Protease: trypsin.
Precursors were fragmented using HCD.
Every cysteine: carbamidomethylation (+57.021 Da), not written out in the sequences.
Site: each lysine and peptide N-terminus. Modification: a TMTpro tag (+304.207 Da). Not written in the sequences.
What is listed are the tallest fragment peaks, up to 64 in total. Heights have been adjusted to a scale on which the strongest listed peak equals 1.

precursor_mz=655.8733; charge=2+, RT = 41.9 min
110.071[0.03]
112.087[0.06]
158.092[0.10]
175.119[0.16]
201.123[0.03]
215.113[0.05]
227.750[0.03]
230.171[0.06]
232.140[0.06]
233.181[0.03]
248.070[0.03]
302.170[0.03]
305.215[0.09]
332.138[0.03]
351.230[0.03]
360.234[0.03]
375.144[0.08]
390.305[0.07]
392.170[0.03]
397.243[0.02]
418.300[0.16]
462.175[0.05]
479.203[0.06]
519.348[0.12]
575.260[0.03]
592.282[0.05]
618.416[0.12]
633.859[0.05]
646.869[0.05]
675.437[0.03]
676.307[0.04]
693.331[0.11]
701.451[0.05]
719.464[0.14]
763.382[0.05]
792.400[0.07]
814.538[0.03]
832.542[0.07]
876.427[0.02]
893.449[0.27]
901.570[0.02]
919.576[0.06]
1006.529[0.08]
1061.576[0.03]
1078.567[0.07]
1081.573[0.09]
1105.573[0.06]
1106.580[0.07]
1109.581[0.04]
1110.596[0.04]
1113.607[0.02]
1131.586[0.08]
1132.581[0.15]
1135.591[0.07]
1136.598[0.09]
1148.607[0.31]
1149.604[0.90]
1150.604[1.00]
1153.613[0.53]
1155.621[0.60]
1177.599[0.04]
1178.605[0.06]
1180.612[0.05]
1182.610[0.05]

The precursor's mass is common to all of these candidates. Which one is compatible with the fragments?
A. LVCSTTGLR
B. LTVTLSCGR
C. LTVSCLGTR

Option B. b and y ion matches: 3 for A, 14 for B and 7 for C.

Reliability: confident
Explained peaks: imm R-NH3 (112.087); y1-NH3 (158.092); y1 (175.119); y2-NH3 (215.113); y2 (232.140); int. TVT (302.170); intact tag (305.215); y3-NH3 (375.144); a1 (390.305); y3 (392.170); b1 (418.300); y4-NH3 (462.175); y4 (479.203); b2 (519.348); y5-NH3 (575.260); y5 (592.282); b3 (618.416); p-H2O++ (646.869); y6-NH3 (676.307); y6 (693.331); b4-H2O (701.451); b4 (719.464); y7 (792.400); b5-H2O (814.538); b5 (832.542); y8-NH3 (876.427); y8 (893.449); b6-H2O (901.570); b6 (919.576)